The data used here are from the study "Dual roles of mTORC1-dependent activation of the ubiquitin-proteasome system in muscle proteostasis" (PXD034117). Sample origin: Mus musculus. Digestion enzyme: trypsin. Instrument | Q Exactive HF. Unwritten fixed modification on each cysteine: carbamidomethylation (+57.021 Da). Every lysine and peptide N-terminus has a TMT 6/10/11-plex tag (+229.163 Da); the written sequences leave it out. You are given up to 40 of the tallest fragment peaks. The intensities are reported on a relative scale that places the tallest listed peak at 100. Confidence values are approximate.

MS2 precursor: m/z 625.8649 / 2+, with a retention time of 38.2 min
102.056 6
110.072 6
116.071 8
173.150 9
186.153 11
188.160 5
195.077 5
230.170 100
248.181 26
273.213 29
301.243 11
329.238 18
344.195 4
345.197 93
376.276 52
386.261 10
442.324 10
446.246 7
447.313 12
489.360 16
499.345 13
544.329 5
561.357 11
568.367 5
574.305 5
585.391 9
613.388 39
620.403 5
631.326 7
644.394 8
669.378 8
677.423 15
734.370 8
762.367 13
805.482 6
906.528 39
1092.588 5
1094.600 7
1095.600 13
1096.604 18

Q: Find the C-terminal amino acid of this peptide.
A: K, lysine.

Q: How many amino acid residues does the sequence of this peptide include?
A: 7 residues.

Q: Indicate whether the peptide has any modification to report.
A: Yes, it carries deamidation on N1.

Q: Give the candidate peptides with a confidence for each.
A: N[Deamidated]TQGMLK, 0.99

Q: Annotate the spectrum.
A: cleaved tag = 230.170 | b1 = 345.197 | y1 = 376.276 | y6 = 906.528 | y2 = 489.360 | y4 = 677.423 | b5 = 762.367 | a5 = 734.370 | b2 = 446.246 | b4 = 631.326 | y5 = 805.482 | b3 = 574.305 | y3 = 620.403